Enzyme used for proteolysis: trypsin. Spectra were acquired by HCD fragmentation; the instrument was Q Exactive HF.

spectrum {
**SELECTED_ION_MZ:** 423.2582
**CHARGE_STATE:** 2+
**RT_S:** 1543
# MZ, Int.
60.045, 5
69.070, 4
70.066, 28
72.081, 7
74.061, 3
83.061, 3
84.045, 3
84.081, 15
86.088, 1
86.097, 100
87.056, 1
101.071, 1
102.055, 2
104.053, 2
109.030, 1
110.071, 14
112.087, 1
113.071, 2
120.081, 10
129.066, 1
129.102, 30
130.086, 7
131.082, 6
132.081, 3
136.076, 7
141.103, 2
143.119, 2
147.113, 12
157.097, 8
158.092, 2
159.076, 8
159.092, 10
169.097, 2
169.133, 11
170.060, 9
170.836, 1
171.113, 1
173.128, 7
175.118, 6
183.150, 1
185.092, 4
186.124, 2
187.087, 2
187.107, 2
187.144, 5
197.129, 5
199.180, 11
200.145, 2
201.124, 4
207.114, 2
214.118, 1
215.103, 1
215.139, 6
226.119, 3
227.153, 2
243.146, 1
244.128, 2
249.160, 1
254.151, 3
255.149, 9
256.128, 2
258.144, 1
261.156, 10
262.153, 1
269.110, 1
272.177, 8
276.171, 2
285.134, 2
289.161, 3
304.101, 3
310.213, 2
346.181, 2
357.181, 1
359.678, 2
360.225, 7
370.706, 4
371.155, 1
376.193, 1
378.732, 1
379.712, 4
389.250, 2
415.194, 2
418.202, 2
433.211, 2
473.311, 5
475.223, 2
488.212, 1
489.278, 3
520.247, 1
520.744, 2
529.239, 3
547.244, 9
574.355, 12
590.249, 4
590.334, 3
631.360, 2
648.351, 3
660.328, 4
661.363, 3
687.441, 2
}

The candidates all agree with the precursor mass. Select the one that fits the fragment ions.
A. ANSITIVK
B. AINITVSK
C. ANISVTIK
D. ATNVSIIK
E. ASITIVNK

E, which is ASITIVNK.

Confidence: 99%
Assigned peaks: S immonium (60.045) | V immonium (72.081) | T immonium (74.061) | K-NH3 immonium (84.081) | L/I immonium (86.097) | N immonium (87.056) | y1-H2O (129.102) | y1-NH3 (130.086) | a2 (131.082) | y1 (147.113) | b2 (159.076) | y2-H2O (243.146) | y2-NH3 (244.128) | b3-H2O (254.151) | y2 (261.156) | y3 (360.225) | y7-H2O^2 (378.732) | y4 (473.311) | y5 (574.355) | y6 (687.441)